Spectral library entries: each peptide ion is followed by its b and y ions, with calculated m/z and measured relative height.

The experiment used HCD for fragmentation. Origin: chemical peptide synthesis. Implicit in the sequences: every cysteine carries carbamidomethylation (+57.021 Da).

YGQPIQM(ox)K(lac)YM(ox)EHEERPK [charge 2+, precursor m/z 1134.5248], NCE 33
```text
147.1128=0.50 y1+
221.0921=0.49 b2+
244.1656=1.00 y2+
349.1506=0.75 b3+
446.2034=0.30 b4+
855.3847=0.49 y12++
1739.7404=0.43 b13+
```

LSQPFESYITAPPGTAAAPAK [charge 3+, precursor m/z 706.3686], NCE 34
```text
147.1128=0.26 y1+
201.1234=0.19 b2+
218.1499=0.08 y2+
315.2027=0.19 y3+
329.1819=0.05 b3+
386.2398=0.08 y4+
392.2216=0.21 y9++
440.7480=0.77 y10++
457.2769=0.04 y5+
528.3140=0.09 y6+
686.3832=0.10 y8+
702.3457=0.06 b6+
783.4359=0.41 y9+
789.3777=0.10 b7+
880.4887=1.00 y10+
951.5258=0.08 y11+
952.4411=0.12 b8+
1052.5735=0.10 y12+
```

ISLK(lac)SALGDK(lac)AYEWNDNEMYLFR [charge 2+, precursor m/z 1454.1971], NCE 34
```text
175.1190=1.00 y1+
314.2074=0.33 b3+
322.1874=0.82 y2+
435.2714=0.78 y3+
1201.5306=0.39 y9+
```

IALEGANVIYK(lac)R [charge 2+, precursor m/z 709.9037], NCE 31
```text
175.1190=1.00 y1+
185.1284=0.54 b2+
298.2125=0.08 b3+
375.2350=0.18 y2+
468.2691=0.06 y7++
538.2984=0.20 y3+
555.3137=0.06 b6+
617.8431=0.13 y10++
622.8479=0.07 b11++
651.3824=0.16 y4+
669.3566=0.01 b7+
768.4250=0.01 b8+
864.4938=0.38 y6+
935.5309=0.04 y7+
992.5524=0.46 y8+
1044.5724=0.04 b10+
1121.5950=0.29 y9+
1234.6790=0.22 y10+
```

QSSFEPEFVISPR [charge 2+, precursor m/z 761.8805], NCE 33
```text
175.1190=0.10 y1+
216.0979=0.10 b2+
272.1717=0.05 y2+
303.1299=0.04 b3+
472.2878=0.09 y4+
472.7636=0.05 y8++
571.3562=0.07 y5+
579.2409=0.01 b5+
718.4246=0.13 y6+
847.4672=0.05 y7+
944.5200=1.00 y8+
1073.5626=0.18 y9+
1220.6310=0.10 y10+
1307.6631=0.18 y11+
1394.6951=0.05 y12+
```

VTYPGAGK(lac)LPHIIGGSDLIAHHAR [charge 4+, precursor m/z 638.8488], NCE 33
```text
175.1190=0.85 y1+
201.1234=0.86 b2+
246.1561=0.18 y2+
260.6406=0.18 y4++
296.1591=0.23 y5++
352.7012=0.11 y6++
383.2150=0.41 y3+
409.2432=0.20 y7++
416.2266=0.35 y12+++
520.2739=0.52 y4+
567.2941=0.38 y11++
589.2980=0.34 b6+
591.3110=0.82 y5+
623.8362=0.47 y12++
655.3657=0.27 y18+++
679.0447=0.24 y19+++
680.3782=0.23 y13++
698.0519=0.46 y20+++
704.3951=0.37 y6+
730.4028=1.00 y21+++
748.9077=0.13 y14++
797.4341=0.94 y15++
853.9761=0.27 y16++
932.5061=0.15 y8+
982.5449=0.13 y18++
1018.0634=0.17 y19++
1046.5741=0.56 y20++
1076.5596=0.12 y10+
1133.5811=0.77 y11+
1246.6650=0.65 y12+
1359.7491=0.18 y13+
```